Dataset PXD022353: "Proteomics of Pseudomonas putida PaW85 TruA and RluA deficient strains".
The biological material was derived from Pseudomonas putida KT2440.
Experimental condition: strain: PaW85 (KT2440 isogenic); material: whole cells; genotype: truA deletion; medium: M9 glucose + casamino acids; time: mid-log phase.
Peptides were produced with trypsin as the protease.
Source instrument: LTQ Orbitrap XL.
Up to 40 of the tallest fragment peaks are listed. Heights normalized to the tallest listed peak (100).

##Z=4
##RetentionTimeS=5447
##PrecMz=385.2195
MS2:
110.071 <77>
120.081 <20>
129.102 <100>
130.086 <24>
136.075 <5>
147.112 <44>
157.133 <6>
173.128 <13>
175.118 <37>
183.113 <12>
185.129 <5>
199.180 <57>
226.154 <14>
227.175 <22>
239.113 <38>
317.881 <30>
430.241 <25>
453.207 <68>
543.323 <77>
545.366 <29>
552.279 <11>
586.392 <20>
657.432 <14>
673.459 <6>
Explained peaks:
  110.07 imm(H)
  129.10 y1-H2O
  130.09 y1-NH3
  147.11 y1
  157.13 int(AL-CO)
  185.13 int(AL)
  226.15 int(PK)
  239.11 b2
  453.21 b4
  545.37 y5
  552.28 b5
  673.46 y6
Candidate: THVDVTDPKLTALK
Estimated probability: 90%
PTMs: none
Formula: C68H116N18O22
Calculated mass: 1536.8512 Da
Explained intensity: 56%
Cleavages seen: 6 of 13
Source protein: Cytosine deaminase / isoguanine deaminase (codA, Q88I13)
Protein positions: 117-130
Species: Pseudomonas putida
Neutral mass: 1536.849 Da
Residues whose order the peaks leave open: T1-H2, V3-D4, T6-P8, L10-L13